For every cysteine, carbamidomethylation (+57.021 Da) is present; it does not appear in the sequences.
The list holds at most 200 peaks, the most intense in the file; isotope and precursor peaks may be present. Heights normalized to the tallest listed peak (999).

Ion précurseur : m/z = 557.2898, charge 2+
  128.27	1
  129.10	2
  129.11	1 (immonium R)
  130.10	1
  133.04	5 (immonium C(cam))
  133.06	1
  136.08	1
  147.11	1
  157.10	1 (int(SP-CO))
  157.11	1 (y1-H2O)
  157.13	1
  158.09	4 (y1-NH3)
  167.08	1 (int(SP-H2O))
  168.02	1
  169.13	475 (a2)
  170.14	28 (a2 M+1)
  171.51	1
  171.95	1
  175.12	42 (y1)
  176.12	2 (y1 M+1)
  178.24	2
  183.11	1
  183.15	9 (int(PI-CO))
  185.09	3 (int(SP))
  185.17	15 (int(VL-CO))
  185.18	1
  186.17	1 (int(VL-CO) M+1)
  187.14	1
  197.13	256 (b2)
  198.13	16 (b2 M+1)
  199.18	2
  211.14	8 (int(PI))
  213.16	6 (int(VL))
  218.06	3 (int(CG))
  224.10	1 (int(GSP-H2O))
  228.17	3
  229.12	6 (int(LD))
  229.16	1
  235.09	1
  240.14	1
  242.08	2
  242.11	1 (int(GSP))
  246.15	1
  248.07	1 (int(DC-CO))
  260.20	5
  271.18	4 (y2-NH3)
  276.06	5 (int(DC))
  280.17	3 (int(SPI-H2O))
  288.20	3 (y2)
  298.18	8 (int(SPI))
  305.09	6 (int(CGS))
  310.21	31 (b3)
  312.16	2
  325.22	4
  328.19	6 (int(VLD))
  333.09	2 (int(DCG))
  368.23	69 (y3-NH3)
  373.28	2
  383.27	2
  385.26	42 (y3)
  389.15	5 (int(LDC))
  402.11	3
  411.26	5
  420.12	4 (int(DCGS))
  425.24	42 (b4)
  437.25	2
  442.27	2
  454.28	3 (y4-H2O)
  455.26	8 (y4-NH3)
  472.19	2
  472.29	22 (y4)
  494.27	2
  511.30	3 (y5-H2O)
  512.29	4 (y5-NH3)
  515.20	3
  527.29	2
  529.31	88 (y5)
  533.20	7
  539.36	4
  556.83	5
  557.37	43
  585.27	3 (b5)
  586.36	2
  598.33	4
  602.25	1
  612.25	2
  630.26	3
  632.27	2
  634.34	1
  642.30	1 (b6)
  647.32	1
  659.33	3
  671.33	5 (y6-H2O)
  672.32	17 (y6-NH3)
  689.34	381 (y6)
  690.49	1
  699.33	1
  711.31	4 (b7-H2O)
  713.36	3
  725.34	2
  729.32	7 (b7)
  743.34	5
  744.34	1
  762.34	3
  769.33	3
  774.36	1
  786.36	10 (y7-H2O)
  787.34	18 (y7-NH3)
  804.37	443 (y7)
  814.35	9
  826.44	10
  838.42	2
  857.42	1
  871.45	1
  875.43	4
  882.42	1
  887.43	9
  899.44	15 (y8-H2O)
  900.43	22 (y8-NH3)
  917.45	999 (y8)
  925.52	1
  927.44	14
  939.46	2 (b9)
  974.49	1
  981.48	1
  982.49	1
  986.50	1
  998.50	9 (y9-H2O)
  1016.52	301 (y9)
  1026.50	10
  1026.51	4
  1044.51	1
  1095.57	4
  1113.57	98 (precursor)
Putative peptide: PVLDCGSPIR (near certain, 99%)
PTMs: only the fixed ones
Calculated monoisotopic mass: 1112.5648 Da
Precursor error: +0.2 ppm
Backbone bonds with an ion: 9 of 9
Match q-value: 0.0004
Termini: one end was not made by the enzyme

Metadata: Species listed for the study: Spodoptera frugiperda and Trichoplusia ni. Conditions of this sample: strain: High Five; material: cells; extract: tryptic peptides, high pH reversed-phase prefractionated; method: MaxQuant Andromeda peak list, HCD FTMS. The sample was digested using trypsin. Fragment m/z values are singly charged equivalents where a charge could be assigned, and as recorded otherwise.